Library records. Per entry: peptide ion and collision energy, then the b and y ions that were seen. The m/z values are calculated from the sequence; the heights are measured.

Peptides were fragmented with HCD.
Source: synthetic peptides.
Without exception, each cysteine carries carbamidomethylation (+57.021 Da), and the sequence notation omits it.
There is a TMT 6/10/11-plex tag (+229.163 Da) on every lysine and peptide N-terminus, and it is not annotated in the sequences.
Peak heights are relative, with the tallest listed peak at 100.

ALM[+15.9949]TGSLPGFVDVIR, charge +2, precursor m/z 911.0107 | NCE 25
175.119 47 y1
288.203 5 y2
301.207 43 b1
387.271 100 y3
414.291 43 b2
502.298 10 y4
561.327 28 b3
601.367 5 y5
662.374 19 b4
760.911 3 y14^2
806.428 16 b6
919.512 83 b7
1102.625 9 y10
1159.647 32 y11
1220.655 4 b10
1260.695 25 y12
1319.723 7 b11
1407.730 18 y13
1434.750 38 b12
1520.814 14 y14
1533.818 6 b13
1646.902 11 b14

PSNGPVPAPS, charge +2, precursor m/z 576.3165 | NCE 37
203.103 100 y2
274.140 3 y3
371.193 9 y4
414.255 3 b2
528.298 5 b3
585.319 19 b4
682.372 6 b5
781.441 42 b6
878.493 2 b7
949.530 12 b8

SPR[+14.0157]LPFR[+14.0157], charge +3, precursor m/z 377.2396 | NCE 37
189.135 73 y1
217.132 32 y3^2
292.690 37 b3^2
317.202 82 b1
336.203 20 y2
349.232 15 b4^2
358.732 1 y5^2
397.758 3 b5^2
407.258 23 y6^2
414.255 3 b2
433.256 100 y3
471.292 4 b6^2
546.340 33 y4

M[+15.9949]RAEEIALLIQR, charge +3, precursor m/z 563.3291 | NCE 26
175.119 51 y1
267.157 8 b2^2
303.178 7 y2
367.197 27 b4^2
416.262 23 y3
431.718 51 b5^2
478.300 26 y8^2
488.260 24 b6^2
523.779 26 b7^2
529.346 40 y4
580.321 63 b8^2
636.863 100 b9^2
642.430 32 y5
693.405 50 b10^2
713.467 51 y6
757.434 39 b11^2
826.551 44 y7
955.594 25 y8

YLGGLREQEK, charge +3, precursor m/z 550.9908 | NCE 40
253.163 7 y2^2
376.276 67 y1
393.234 55 b1
445.276 17 b6^2
459.764 5 y5^2
505.318 50 y2
506.318 40 b2
509.798 5 b7^2
516.306 2 y6^2
544.817 5 y7^2
563.339 31 b3
573.327 21 y8^2
573.827 19 b8^2
620.361 100 b4
629.869 43 y9^2
633.377 40 y3
638.348 12 b9^2
733.445 33 b5
762.419 43 y4
1018.588 2 b7
1145.648 2 y8
1146.647 5 b8
1258.732 2 y9

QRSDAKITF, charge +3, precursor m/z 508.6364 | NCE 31
120.081 30 imm. F
166.086 21 y1
257.669 8 b2^2
267.134 17 y2
301.185 5 b3^2
358.698 100 b4^2
572.846 12 b6^2
583.840 4 y8^2
601.362 19 b3
629.388 8 b7^2
716.389 6 b4
737.476 7 y4
808.513 49 y5
923.540 4 y6
1010.572 6 y7

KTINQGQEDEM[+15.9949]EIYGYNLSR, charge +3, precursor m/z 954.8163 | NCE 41
175.119 61 y1
262.151 26 y2
294.218 17 b1^2
344.742 64 b2^2
375.235 20 y3
401.284 35 b3^2
458.305 74 b4^2
489.278 22 y4
522.334 52 b5^2
550.845 74 b6^2
587.428 52 b1
614.874 52 b7^2
652.341 20 y5
679.396 26 b8^2
688.476 33 b2
709.363 71 y6
736.909 100 b9^2
801.430 48 b10^2
801.560 12 b3
872.426 91 y7
915.603 48 b4
985.510 38 y8
1043.661 17 b5
1100.683 12 b6
1114.553 21 y9